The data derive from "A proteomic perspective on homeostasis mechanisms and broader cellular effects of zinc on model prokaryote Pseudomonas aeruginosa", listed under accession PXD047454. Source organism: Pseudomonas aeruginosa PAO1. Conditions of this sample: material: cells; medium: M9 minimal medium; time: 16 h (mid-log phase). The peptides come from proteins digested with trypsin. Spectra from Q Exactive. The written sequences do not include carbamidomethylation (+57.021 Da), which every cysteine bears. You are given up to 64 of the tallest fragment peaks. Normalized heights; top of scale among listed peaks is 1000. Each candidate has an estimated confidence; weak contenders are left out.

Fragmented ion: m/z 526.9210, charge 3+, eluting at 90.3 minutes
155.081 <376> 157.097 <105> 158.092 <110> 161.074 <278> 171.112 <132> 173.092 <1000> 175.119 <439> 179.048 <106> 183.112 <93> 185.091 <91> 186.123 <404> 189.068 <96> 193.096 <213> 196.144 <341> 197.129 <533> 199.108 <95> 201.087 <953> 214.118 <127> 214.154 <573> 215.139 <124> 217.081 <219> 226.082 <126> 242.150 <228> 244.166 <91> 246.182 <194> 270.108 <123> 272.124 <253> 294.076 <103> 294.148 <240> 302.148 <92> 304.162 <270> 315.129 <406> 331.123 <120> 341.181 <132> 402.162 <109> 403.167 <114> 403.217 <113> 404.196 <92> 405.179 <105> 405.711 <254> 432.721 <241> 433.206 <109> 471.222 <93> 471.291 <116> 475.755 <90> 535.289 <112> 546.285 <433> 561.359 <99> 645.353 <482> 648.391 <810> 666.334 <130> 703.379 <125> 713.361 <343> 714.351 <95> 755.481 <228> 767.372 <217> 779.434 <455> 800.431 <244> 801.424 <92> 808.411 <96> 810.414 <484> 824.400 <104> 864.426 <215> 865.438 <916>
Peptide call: AELSENAPTMLQM(ox)K (confidence 90%)
Chemical formula: C65H111N17O24S2
Calculated mass: 1577.7429 Da
Error: -1.1 ppm
Intensity explained: 28%
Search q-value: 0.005
Taxon: Pseudomonas aeruginosa
Observed mass: 1577.741 Da
Order taken from the database: A1-E2, L3-A7, L11-Q12, M13-K14
Fragment assignments: 173.092 -> a(2), 201.087 -> b(2), 294.148 -> y(2), 315.129 -> internal-ENA, 331.123 -> internal-SEN, 402.162 -> internal-SENA, 404.196 -> y(3)-H2O, 405.179 -> y(3)-NH3, 432.721 -> y(7)²⁺, 471.291 -> y(4)-CH4SO, 535.289 -> y(4), 666.334 -> y(5), 703.379 -> y(6)-CH4SO, 767.372 -> y(6), 800.431 -> y(7)-CH4SO, 864.426 -> y(7)